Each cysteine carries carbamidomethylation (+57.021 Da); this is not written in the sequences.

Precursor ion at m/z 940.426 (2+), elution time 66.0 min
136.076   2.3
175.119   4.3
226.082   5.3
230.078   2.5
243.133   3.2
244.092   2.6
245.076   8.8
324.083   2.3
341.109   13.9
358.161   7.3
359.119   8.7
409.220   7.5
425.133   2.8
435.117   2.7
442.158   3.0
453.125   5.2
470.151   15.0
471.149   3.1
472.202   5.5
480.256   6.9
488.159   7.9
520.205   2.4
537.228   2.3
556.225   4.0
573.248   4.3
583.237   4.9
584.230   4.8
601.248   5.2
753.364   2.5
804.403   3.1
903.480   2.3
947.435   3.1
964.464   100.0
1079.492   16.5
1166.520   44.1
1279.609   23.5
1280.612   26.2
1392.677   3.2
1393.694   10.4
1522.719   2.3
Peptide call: ENDELLSDPNCLASFR (99%)
Chemical formula: C78H122N22O30S
Matched intensity: 86%
Backbone bonds with an ion: 11 of 15
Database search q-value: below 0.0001
From protein: Filamentation protein (SMACR_00146, A0A8S8ZG80)
Protein positions: 215-230
Observed mass: 1878.837 Da
Labelled peaks: {"y8": 964.46, "y10": 1166.52, "y11 13C": 1280.61, "y11": 1279.61, "y9": 1079.49, "b4-H2O": 470.15, "b3-H2O": 341.11, "internal DE": 245.08, "b3": 359.12, "b4": 488.16, "y3": 409.22, "internal DEL": 358.16, "y4": 480.26, "internal NDEL": 472.20, "b2-H2O": 226.08, "b5": 601.25, "b5-H2O": 583.24, "y1": 175.12, "a5": 573.25, "y12": 1392.68, "internal EL": 243.13, "y8-NH3": 947.44, "b2": 244.09, "internal ND": 230.08, "y6": 753.36}

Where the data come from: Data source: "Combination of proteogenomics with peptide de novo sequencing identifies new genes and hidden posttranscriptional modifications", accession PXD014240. The sample was obtained from Sordaria macrospora. Sample conditions: strain: R19027 (wild type); genotype: wild type; genome: PRJNA391581; material: mycelium; time: 7 days; medium: BMM liquid medium; method: trypsin digestion, pH 8. Cleavage enzyme: trypsin.